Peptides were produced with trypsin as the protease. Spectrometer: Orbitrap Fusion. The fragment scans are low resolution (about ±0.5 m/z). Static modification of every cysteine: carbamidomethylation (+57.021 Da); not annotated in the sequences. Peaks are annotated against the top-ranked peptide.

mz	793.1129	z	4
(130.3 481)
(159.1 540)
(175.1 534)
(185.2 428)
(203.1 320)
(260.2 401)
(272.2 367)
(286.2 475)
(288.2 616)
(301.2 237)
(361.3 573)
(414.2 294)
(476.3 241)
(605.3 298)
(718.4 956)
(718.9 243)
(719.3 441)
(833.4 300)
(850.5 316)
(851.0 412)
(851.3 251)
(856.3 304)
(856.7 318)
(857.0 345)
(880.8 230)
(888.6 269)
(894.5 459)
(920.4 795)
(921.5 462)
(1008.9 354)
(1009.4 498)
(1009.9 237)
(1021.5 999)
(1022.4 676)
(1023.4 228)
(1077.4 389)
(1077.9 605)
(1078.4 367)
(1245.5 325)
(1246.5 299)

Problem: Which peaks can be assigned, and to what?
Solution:
- immonium W, 159.1
- y1, 175.1
- b2, 203.1
- b3-H2O, 286.2
- y3, 361.3
- y4, 476.3
- y5, 605.3
- y6, 718.4
- y19³⁺, 718.9
- y7, 833.4
- y22³⁺, 856.7
- y15²⁺, 880.8
- y8, 920.4
- y8+i, 921.5
- y18²⁺, 1009.4
- y9, 1021.5
- y9+i, 1022.4
- y19²⁺, 1077.9
- y11, 1245.5
- y11+i, 1246.5

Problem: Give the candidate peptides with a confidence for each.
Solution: {"TTTWIWNLHADAHDFDSHTSDLEDVSR": 0.99}